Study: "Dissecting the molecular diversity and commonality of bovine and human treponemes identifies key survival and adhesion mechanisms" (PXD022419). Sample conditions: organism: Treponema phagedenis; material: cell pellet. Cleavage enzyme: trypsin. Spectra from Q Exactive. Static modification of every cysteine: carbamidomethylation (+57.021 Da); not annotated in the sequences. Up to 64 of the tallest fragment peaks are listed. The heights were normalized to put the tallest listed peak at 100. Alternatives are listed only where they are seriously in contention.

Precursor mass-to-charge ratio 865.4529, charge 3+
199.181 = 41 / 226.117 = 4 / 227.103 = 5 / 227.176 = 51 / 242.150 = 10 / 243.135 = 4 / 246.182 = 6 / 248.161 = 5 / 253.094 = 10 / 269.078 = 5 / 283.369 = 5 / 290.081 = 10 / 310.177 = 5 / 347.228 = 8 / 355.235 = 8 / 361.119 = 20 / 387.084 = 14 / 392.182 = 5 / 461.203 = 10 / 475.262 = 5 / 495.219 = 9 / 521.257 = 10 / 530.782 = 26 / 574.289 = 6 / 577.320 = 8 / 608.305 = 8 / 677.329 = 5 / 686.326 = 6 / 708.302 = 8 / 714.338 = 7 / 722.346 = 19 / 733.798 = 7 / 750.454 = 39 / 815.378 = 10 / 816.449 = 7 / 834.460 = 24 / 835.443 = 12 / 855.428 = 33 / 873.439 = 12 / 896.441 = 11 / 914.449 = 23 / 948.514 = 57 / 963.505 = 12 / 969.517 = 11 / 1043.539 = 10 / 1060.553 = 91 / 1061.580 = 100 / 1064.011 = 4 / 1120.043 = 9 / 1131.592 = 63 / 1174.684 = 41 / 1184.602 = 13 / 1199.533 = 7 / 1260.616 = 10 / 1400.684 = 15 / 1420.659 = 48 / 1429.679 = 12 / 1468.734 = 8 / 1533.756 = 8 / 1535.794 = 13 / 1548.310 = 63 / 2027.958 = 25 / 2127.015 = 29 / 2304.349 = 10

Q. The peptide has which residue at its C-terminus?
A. Lysine (K)

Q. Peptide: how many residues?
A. 22 residues in total.

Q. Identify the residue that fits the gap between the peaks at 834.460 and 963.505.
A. Taking the difference yields 129.045, in agreement with glutamate (E), residue mass 129.043.

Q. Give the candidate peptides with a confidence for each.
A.
1. LLLQVHDELICEAPEKETETVK | almost certain, 99%

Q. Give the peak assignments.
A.
y2: 246.182
y3: 347.228
y5: 577.320
y7: 834.460
y8: 963.505
y9: 1060.553
y9++: 530.782
y10: 1131.592
y11: 1260.616
y12: 1420.659
y13: 1533.756
y17: 2027.958
y18: 2127.015
y18++: 1064.011
y20++: 1184.602
b2: 227.176
b8: 948.514
b10: 1174.684
y7-H2O: 816.449
y9-NH3: 1043.539
a2: 199.181
internal PE: 227.103
internal LQ: 242.150
internal EL: 243.135
internal HD: 253.094
internal CE: 290.081
internal LLQ: 355.235
internal CEA: 361.119
internal HDEL: 495.219